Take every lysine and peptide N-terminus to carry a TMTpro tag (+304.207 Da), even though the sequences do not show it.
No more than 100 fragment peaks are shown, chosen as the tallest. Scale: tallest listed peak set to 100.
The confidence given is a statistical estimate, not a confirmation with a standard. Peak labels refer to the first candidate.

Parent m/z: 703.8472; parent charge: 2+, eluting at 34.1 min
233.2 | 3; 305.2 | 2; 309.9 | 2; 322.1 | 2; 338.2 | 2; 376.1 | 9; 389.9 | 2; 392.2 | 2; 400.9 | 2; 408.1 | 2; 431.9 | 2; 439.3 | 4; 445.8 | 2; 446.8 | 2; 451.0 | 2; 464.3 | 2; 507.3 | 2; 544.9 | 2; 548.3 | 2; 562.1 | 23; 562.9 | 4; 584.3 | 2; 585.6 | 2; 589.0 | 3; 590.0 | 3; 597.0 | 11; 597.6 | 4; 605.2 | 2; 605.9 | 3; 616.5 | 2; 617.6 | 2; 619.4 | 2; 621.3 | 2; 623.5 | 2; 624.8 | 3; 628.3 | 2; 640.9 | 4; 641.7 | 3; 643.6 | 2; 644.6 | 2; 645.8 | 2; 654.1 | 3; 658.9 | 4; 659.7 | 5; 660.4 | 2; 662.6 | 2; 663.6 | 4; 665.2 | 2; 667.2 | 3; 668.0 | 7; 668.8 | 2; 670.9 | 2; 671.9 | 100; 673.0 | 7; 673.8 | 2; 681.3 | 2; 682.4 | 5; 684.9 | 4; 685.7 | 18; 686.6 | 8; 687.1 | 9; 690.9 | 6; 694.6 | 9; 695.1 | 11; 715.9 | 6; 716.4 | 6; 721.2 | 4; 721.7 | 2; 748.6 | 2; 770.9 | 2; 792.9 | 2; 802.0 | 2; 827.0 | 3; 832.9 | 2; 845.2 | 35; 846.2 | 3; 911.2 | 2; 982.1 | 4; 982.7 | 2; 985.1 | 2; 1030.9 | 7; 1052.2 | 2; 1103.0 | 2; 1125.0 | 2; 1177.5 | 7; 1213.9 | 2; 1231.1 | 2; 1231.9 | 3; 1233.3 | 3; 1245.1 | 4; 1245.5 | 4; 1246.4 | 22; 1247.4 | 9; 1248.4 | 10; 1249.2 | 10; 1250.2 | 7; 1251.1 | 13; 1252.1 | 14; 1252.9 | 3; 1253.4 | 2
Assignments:
376.1 → b1
562.1 → b3
562.9 → b3 isotope
694.6 → precursor-H2O^2
845.2 → y7
846.2 → y7 isotope
Interpretation: AADEGYASYR [secure, 99%]
Mods: only the fixed ones
Molecular formula: C55[13C]7H92N14[15N]2O21
Mass error: -0.0 ppm
Bond coverage: 2 of 9
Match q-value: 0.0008
Stretches of unproven order: A2-D3, E4-R10

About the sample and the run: The sample derives from Bacillus phage SPO1. The sample: material: phage-infected cell lysate; extract: soluble protein after heat treatment (PISA); multiplexed conditions: buffer control, 3′3′-cGAMP 200 µM, 3′3′-cGG 200 µM; heat gradient 48–58 °C. Peptides were generated by digestion with trypsin. Acquired on Orbitrap Eclipse with CID. MS2 resolution: low (0.5 m/z tolerance).